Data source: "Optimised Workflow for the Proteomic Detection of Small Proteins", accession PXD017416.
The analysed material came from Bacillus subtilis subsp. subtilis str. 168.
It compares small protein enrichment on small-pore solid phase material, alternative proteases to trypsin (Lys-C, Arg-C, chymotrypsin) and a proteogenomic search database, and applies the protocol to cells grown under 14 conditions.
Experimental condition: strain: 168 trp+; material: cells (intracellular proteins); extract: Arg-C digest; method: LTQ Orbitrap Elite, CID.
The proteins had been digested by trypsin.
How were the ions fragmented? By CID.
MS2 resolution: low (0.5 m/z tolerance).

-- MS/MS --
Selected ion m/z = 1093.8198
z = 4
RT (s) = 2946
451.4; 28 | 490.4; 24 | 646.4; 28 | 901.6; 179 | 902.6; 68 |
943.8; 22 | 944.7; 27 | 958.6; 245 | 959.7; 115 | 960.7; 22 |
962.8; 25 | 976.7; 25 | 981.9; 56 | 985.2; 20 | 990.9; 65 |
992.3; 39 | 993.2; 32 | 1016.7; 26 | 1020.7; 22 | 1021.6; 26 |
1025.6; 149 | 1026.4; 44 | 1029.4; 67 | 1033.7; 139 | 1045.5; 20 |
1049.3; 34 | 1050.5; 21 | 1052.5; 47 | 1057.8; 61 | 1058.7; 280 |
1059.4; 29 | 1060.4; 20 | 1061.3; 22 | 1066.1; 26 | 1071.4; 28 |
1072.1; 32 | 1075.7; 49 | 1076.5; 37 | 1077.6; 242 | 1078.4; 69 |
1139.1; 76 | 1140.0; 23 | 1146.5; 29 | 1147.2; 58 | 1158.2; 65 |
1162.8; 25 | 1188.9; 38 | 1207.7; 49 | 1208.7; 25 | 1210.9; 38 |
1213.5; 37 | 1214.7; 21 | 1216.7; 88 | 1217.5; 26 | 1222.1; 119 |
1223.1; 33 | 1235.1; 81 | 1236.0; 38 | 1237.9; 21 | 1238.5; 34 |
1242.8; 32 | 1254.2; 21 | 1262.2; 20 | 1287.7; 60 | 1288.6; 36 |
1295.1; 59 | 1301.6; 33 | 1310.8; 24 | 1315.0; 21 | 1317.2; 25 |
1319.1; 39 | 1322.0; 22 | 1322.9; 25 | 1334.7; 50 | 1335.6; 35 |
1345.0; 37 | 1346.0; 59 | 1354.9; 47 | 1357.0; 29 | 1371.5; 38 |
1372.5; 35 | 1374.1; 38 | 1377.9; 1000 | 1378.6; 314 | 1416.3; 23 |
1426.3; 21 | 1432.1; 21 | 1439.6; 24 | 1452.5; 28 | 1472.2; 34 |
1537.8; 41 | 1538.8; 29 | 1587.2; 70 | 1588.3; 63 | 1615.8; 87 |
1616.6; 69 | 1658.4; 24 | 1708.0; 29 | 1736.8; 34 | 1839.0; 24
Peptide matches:
* LQPGDTLPVYVQHNQNFKLPKDPETPIIMVGPGTGVAPFR as its M+1 isotope 15%
* LQPGDTLPVYVQ[Deamidated]HNQNFKLPKDPETPIIMVGPGTGVAPFR 15%
* LQPGDTLPVYVQHN[Deamidated]QNFKLPKDPETPIIMVGPGTGVAPFR 15%
* LQPGDTLPVYVQHNQ[Deamidated]NFKLPKDPETPIIMVGPGTGVAPFR 15%
Peak identities (first sequence): y4 = 490.4, y6 = 646.4, y9 = 901.6, y9 M+1 = 902.6, y10 = 958.6, y10 M+1 = 959.7, y33+++ = 1216.7, y13 = 1301.6, y18 = 1839.0